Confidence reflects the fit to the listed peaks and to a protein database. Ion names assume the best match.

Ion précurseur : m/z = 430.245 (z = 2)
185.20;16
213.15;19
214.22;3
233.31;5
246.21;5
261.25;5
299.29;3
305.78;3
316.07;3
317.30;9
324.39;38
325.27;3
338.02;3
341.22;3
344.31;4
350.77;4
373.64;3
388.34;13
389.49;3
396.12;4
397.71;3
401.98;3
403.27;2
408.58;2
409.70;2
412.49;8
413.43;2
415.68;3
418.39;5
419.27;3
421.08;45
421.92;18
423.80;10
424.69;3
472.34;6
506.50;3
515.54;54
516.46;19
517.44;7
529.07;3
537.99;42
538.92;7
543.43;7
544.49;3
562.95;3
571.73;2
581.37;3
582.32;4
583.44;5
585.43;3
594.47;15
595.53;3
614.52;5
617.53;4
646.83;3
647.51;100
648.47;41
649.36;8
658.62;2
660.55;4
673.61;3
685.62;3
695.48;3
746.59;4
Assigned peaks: y2 +AR 246.21, y3 +A 317.30, y4 +A 388.34, y6 +MQ 647.51, y6^2 324.39, y7 +V 746.59, b2 +LV 213.15, b3 +M 344.31, b4 +Q 472.34, b5 +A 543.43, b6 +A 614.52, y3-18 299.29, a2 185.20, precursor-18^2 421.08, y4 M+1 389.49, b5 M+1 544.49, y6 M+1 648.47
Putative peptide: LVMQAAAR (0.99)
Modified residues: none
Calculated monoisotopic mass: 858.4746 Da
Bond coverage: 6 of 7
Measured neutral mass: 858.475 Da
Stretches of unproven order: A7-R8

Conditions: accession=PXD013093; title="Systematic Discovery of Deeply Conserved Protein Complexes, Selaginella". Organism of origin: Selaginella moellendorffii. Conditions of this sample: run type: fraction series; material: green tissue; extract: native protein extract, size exclusion chromatography; fraction: SEC fraction 06. Proteins were cut into peptides with trypsin. The measurements were made on Orbitrap Fusion Lumos. Fragment m/z values are accurate only to about 0.5.